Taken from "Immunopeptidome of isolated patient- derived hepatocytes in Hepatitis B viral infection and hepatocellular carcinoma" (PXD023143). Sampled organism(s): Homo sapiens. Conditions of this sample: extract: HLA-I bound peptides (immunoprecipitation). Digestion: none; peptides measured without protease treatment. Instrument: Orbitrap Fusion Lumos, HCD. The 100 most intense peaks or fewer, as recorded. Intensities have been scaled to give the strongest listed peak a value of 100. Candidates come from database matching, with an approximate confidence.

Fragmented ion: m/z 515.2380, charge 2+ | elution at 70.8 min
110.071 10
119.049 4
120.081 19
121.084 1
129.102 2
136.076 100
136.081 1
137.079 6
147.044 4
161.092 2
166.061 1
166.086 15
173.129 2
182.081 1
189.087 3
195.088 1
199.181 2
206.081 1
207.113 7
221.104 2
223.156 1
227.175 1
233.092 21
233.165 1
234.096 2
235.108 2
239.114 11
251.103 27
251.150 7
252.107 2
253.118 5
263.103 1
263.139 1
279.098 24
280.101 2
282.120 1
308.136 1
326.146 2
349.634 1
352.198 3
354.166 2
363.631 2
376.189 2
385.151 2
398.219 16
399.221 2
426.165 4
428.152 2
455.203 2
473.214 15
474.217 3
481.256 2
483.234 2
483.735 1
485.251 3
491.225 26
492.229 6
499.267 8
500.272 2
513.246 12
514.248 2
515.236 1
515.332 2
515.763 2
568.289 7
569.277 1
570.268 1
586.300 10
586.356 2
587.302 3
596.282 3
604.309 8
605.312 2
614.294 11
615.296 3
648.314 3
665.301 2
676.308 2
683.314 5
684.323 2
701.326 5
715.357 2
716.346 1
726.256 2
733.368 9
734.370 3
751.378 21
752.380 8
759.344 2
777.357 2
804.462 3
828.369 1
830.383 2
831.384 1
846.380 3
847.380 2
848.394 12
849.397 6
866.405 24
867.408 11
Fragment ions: y1 at 166.086, y2 at 253.118, y3 at 354.166, y4 at 491.225, y5 at 604.309, y6 at 751.378, y6++ at 376.189, y7 at 866.405, b2 at 279.098, b3 at 426.165, b5 at 676.308, b6 at 777.357, y2-H2O at 235.108, y4-H2O at 473.214, y5-H2O at 586.300, y6-H2O at 733.368, y7-H2O at 848.394, b6-H2O at 759.344, b7-H2O at 846.380, a2 at 251.103, a5 at 648.314, parent++ at 515.236, TS-CO internal at 161.092, TS internal at 189.087, HT-H2O internal at 221.104, IH-CO internal at 223.156, HT internal at 239.114, IH internal at 251.150, DF internal at 263.103, HTS-H2O internal at 308.136, HTS internal at 326.146, IHT internal at 352.198, FIH internal at 398.219, FIHT internal at 499.267, DFIH internal at 513.246, immonium H at 110.071, immonium F at 120.081, immonium Y at 136.076, immonium F iso1 at 121.084, immonium Y iso1 at 137.079, a2 iso1 at 252.107, b2 iso1 at 280.101, FIH internal iso1 at 399.221, y4-H2O iso1 at 474.217, y4 iso1 at 492.229, FIHT internal iso1 at 500.272, DFIH internal iso1 at 514.248, y5-H2O iso1 at 587.302, y5 iso1 at 605.312, y6-H2O iso1 at 734.370, y6 iso1 at 752.380, b7-H2O iso1 at 847.380, y7-H2O iso1 at 849.397, y7 iso1 at 867.408
What it could be:
  YDFIHTSF: 99%
Formula: C50H64N10O14; Calculated monoisotopic mass: 1028.4603 Da; Mass error: +1.1 ppm; Matched intensity: 79%; Bonds covered: 7 of 7; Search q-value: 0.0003; Protein match: DNA repair endonuclease XPF (ERCC4, Q92889); Location: 898-905; Taxon: Homo sapiens; Observed mass: 1028.461 Da; Stretches of unproven order: none